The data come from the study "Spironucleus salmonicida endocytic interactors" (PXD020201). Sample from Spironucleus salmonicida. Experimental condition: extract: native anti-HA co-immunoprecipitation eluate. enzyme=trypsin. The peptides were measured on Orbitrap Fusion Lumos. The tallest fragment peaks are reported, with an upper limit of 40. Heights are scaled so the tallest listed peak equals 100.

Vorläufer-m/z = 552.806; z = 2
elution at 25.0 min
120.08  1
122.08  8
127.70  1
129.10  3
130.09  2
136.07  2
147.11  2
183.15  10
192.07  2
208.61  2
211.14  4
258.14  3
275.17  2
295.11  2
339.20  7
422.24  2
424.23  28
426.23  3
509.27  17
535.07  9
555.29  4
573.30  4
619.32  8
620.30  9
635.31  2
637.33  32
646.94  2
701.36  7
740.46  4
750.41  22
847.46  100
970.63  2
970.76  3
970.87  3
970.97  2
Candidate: SGLPIQSFQK (99%)
Molecular formula: C50H81N13O15
Theoretical neutral mass: 1103.5975 Da
Backbone bonds with an ion: 7 of 9
Source protein: Uncharacterized protein (SS50377_14890, V6LM70)
Protein's organism: Spironucleus salmonicida
Measured neutral mass: 1103.597 Da
Residues the ladder does not order: S1-L3
Peak identities: 847.46 y(7), 637.33 y(5), 424.23 y(7)^2+, 750.41 y(6), 509.27 y(4), 183.15 internal-LP-CO, 620.30 y(5)-NH3, 619.32 y(5)-H2O, 339.20 internal-PIQ, 701.36 internal-PIQSFQ, 573.30 internal-PIQSF, 211.14 internal-LP, 426.23 internal-PIQS, 129.10 y(1)-H2O, 258.14 b(3), 147.11 y(1), 422.24 y(3), 275.17 y(2), 130.09 y(1)-NH3, 120.08 Imm-F